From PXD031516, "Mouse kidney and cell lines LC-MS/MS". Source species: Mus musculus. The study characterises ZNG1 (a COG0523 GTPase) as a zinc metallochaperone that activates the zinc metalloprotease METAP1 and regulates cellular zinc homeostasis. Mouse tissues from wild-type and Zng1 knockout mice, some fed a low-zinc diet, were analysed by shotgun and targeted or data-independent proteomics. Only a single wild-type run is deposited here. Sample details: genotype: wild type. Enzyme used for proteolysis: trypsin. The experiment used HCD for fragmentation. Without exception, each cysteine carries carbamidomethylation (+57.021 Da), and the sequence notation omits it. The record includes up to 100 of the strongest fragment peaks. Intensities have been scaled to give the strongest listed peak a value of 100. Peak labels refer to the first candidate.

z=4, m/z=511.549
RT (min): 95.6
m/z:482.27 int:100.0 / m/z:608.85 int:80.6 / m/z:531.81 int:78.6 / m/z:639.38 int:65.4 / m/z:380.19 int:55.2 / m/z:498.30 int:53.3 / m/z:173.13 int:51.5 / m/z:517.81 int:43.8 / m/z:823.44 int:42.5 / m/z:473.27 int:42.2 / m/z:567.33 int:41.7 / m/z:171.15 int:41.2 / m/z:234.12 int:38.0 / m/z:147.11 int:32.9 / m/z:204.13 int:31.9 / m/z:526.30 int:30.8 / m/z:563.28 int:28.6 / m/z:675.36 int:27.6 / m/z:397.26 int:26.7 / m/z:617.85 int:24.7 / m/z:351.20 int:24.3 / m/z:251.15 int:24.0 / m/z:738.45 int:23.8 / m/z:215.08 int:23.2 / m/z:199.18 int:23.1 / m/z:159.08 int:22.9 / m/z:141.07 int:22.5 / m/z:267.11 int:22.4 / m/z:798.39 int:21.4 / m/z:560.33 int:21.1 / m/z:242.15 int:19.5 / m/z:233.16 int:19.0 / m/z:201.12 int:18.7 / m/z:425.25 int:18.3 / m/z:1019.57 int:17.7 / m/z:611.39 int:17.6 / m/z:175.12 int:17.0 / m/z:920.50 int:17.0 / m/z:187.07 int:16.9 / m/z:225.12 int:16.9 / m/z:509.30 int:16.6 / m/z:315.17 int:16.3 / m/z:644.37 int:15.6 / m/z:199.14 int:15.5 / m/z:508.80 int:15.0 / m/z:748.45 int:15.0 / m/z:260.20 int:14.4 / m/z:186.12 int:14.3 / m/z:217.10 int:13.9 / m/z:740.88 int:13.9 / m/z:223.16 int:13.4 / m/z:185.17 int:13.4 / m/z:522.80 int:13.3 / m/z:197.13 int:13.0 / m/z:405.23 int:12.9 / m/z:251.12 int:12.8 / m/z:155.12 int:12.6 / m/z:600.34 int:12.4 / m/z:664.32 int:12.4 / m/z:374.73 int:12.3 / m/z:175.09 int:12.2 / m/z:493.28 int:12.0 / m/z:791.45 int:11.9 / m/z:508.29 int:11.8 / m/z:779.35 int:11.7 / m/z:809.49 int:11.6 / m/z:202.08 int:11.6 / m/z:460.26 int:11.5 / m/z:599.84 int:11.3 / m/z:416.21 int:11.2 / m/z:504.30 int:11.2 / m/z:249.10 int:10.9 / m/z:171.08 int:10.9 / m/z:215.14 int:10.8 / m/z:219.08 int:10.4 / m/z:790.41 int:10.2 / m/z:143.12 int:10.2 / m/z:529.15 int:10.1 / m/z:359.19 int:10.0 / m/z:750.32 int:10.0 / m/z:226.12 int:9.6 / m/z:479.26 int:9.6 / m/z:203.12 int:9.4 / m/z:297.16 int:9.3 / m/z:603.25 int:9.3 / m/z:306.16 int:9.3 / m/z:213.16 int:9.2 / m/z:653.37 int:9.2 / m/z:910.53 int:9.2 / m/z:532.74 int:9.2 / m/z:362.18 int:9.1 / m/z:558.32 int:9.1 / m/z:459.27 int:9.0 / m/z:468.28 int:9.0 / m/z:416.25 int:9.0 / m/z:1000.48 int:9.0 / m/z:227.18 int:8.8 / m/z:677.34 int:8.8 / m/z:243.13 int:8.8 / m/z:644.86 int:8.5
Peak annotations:
147.11 y1
260.20 y2
397.26 y3
526.30 y4
639.38 y5
738.45 y6
809.49 y7
910.53 y8
498.30 b4
611.39 b5
748.45 b6
374.73 b6^2
425.25 b7^2
482.27 b8^2
531.81 b9^2
567.33 b10^2
617.85 b11^2
653.37 b12^2
508.29 y4-H2O
473.27 b8-H2O^2
522.80 b9-H2O^2
558.32 b10-H2O^2
608.85 b11-H2O^2
297.16 int(TNV-H2O)
315.17 int(TNV)
362.18 int(LEH-H2O)
380.19 int(LEH)
479.26 int(IDLH)
Call: RLIDLHTNVATAVLEHIK [very high]
Formula: C91H155N27O26; Bonds covered: 14 of 17; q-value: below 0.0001; Protein match: Sec1 family domain-containing protein 1 (Scfd1, Q8BRF7); Taxon: Mus musculus